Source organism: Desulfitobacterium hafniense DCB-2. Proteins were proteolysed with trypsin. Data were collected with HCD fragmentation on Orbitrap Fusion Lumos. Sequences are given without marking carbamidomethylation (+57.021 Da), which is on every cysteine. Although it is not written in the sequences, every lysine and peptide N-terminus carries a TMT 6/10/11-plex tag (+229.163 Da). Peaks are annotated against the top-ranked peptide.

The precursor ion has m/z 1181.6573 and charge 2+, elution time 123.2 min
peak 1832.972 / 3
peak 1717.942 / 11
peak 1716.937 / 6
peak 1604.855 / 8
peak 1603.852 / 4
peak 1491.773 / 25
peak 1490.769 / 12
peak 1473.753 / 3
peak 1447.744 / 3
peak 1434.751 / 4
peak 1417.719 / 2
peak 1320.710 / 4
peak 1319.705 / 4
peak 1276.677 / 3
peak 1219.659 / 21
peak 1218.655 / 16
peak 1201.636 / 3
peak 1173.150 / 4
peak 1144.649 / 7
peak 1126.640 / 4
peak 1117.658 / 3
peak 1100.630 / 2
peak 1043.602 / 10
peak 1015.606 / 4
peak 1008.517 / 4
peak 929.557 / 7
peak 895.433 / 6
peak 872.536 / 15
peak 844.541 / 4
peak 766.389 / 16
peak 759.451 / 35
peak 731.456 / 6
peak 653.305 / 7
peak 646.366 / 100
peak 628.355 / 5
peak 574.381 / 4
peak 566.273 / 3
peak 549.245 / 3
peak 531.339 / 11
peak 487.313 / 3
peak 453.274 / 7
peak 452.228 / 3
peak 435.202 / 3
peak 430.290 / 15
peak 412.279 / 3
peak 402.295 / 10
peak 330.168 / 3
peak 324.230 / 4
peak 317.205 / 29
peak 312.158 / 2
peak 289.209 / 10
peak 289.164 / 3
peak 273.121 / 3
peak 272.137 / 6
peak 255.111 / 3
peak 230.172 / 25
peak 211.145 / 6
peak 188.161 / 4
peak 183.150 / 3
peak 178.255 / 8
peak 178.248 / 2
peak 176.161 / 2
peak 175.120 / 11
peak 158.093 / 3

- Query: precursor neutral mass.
  Applying (m/z − 1.00728) × 2 yields 2361.300 Da.

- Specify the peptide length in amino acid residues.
  19 amino acid residues.

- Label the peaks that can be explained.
  m/z 158.093: y1-NH3
m/z 175.120: y1
m/z 183.150: internal PL-CO
m/z 211.145: internal PL
m/z 230.172: intact tag
m/z 255.111: internal GNT-H2O
m/z 272.137: y2-NH3
m/z 273.121: internal GNT
m/z 289.164: y2
m/z 289.209: a1
m/z 312.158: internal LTD-H2O
m/z 317.205: b1
m/z 324.230: internal PLL
m/z 330.168: internal LTD
m/z 402.295: a2
m/z 412.279: b2-H2O
m/z 430.290: b2
m/z 435.202: y3-NH3
m/z 452.228: y3
m/z 453.274: internal PLLE
m/z 531.339: b3
m/z 549.245: y4-NH3
m/z 566.273: y4
m/z 628.355: b4-H2O
m/z 646.366: b4
m/z 653.305: y5
m/z 731.456: a5
m/z 759.451: b5
m/z 766.389: y6
m/z 844.541: a6
m/z 872.536: b6
m/z 895.433: y7
m/z 929.557: b7
m/z 1008.517: y8
m/z 1015.606: a8
m/z 1043.602: b8
m/z 1126.640: b9-H2O
m/z 1144.649: b9
m/z 1173.150: parent-NH3++
m/z 1201.636: y10-NH3
m/z 1218.655: y10
m/z 1219.659: y10 isotope
m/z 1319.705: y11
m/z 1320.710: y11 isotope
m/z 1473.753: y13-NH3
m/z 1490.769: y13
m/z 1603.852: y14
m/z 1716.937: y15
m/z 1717.942: y15 isotope

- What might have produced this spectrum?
  SLTDLIGNTPLLELSNYNR
Assignment confidence: confident, 99%
Other candidates: nothing close

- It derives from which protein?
  cysteine synthase (Dhaf_1149, B8G0Z3), residues 7 to 25.

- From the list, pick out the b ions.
  b1, b2, b3, b4, b5, b6, b7, b8 and b9.

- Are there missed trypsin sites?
  No site was missed.

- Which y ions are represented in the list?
  y1, y2, y3, y4, y5, y6, y7, y8, y10, y11, y13, y14 and y15.